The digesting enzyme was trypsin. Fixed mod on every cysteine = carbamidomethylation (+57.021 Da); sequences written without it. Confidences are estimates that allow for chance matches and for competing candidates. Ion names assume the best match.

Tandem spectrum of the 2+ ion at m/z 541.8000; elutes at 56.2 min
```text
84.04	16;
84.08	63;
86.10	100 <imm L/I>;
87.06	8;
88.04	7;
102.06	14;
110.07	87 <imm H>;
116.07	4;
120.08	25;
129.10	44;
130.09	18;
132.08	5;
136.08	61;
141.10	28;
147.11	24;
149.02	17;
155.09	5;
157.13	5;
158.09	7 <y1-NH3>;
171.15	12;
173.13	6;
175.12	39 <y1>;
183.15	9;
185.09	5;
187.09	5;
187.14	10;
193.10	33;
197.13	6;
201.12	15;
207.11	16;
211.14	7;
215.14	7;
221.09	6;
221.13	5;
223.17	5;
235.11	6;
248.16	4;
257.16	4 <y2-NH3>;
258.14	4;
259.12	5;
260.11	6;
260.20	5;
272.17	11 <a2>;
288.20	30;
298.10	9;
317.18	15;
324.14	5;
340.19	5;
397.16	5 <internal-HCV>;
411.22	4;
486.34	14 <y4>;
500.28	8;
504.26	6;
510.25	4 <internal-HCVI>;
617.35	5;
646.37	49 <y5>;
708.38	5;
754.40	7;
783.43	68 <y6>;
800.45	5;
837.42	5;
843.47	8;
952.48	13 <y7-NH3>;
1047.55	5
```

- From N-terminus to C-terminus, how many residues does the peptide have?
  Its length is 8 residues.

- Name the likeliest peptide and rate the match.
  {"LWHCVIVR": "98%"}

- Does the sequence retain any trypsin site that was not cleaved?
  Zero.

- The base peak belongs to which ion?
  The signal at m/z 86.10 corresponds to imm L/I, namely the immonium ion of leucine or isoleucine.

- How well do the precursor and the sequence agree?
  The error is -0.1 ppm, given a calculated m/z of 541.8000.